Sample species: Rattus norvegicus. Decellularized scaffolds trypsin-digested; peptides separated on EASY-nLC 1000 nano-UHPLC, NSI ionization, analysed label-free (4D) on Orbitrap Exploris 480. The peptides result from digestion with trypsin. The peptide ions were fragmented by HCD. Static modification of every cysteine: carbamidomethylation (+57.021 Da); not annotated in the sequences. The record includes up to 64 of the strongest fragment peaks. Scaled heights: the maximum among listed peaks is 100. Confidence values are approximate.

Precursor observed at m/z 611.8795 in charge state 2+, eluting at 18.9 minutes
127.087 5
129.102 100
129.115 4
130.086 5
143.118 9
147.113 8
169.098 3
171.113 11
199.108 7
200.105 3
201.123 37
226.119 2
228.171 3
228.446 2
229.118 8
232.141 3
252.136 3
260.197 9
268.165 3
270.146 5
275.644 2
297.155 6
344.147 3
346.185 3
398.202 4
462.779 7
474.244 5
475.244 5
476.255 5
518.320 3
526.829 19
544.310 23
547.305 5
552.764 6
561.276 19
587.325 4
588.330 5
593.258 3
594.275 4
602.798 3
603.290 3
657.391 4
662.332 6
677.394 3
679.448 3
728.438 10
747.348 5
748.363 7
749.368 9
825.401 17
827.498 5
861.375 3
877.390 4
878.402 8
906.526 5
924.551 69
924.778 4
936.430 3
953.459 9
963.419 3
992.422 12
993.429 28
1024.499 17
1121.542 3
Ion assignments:
ion	m/z
y1 +K	147.11
y5	544.31
y6 +L	657.39
y7 +A	728.44
y8 +V	827.50
y9 +P	924.55
y9(2+)	462.78
y10(2+) +K	526.83
b2 +AV	171.11
b7	679.45
y1-H2O	129.10
y1-NH3	130.09
y10-NH3(2+)	518.32
a2	143.12
int PVA	268.17
int PQA	297.16
Putative peptide: AVKPVALPQATK [firm]
Mods: none
Molecular formula: C56H99N15O15
Theoretical neutral mass: 1221.7445 Da
Mass error: -0.0 ppm
Backbone bonds with an ion: 7 of 11
Taxon: Rattus norvegicus
Another precursor seems to contribute: TPAQYDASELK (2+), giving b2 199.11, y2 260.20, b3 270.15, b4 398.20, y5 547.31, y6 662.33, y7 825.40, y8 953.46, y9 1024.50, y10 1121.54